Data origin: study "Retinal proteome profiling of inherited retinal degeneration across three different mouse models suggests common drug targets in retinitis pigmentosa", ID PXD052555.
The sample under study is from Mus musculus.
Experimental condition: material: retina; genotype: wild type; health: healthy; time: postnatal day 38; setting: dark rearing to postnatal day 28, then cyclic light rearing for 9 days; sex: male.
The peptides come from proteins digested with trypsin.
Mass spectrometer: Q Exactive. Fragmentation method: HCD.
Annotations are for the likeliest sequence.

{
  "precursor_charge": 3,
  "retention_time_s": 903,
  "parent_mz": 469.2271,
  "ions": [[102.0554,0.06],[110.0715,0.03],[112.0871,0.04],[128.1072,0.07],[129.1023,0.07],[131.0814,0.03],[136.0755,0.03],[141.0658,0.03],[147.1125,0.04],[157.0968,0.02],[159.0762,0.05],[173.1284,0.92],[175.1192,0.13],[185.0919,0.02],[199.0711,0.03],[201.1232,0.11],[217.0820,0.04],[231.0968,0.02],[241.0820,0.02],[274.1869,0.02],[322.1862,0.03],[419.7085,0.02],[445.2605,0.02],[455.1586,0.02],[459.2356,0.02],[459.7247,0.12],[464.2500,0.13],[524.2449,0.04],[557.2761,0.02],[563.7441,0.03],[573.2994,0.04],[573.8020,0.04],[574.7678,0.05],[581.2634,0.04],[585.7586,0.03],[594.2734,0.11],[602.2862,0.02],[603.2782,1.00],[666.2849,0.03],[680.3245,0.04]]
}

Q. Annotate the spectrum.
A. 603.2782 y10²⁺ | 173.1284 a2 | 175.1192 y1 | 459.7247 y7²⁺ | 201.1232 b2 | 594.2734 y10-H2O²⁺ | 102.0554 immonium E | 574.7678 y9²⁺ | 159.0762 int(GT) | 524.2449 y8²⁺ | 112.0871 immonium R-NH3 | 131.0814 int(GT-CO) | 141.0658 int(GT-H2O) | 557.2761 y4-NH3 | 231.0968 int(TE) | 445.2605 y3

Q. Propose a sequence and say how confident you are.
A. SIGTENTEENRR, almost certain, 99%

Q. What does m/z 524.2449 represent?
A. It is y8²⁺ at m/z 524.2449: the last 8 residues (ENTEENRR), charge 2+.

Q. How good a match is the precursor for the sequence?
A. theoretical_mz=469.2271; error=+0.1 ppm.

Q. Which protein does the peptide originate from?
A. Fructose-bisphosphate aldolase A (Aldoa, P05064), residues 46 to 57 (shared; other genes: 2).